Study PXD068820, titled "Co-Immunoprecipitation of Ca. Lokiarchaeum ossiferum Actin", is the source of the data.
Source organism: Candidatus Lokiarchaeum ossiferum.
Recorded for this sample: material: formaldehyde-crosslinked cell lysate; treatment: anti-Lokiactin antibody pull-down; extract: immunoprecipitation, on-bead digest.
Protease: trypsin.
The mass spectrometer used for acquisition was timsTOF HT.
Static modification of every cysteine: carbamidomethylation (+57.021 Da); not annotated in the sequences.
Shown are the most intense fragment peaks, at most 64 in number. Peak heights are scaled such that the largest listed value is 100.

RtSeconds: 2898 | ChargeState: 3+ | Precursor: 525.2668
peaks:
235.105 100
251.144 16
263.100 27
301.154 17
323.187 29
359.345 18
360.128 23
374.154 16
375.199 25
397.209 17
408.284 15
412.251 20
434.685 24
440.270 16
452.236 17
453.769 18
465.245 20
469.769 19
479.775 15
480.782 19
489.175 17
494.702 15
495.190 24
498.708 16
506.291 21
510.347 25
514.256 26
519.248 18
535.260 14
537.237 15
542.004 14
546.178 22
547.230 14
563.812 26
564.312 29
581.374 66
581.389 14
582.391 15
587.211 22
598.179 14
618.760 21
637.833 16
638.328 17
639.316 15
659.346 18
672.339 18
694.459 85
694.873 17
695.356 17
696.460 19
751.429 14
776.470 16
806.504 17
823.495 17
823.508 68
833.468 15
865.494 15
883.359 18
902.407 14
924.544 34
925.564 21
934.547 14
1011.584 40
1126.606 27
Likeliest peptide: GQDFDSTEIAHLLK 0.99
Chemical formula: C69H108N18O24 | Calculated monoisotopic mass: 1572.7784 Da | Precursor error: +0.1 ppm | Explained intensity: 33% | Backbone bonds with an ion: 7 of 13 | Protein: Tetratricopeptide repeat protein (NEF87_004398, A0ABY6HX55) | Location: 306-319 | Species: Candidatus Lokiarchaeum | Precursor neutral mass: 1572.779 Da
Fragment ions:
- y4+, 510.35
- y5+, 581.37
- y6+, 694.46
- y7+, 823.51
- y7++, 412.25
- y8+, 924.54
- y9+, 1011.58
- y9++, 506.29
- y10+, 1126.61
- y10++, 563.81
- y8-H2O++, 453.77
- b5-NH3+, 546.18
- y10++ M+1, 564.31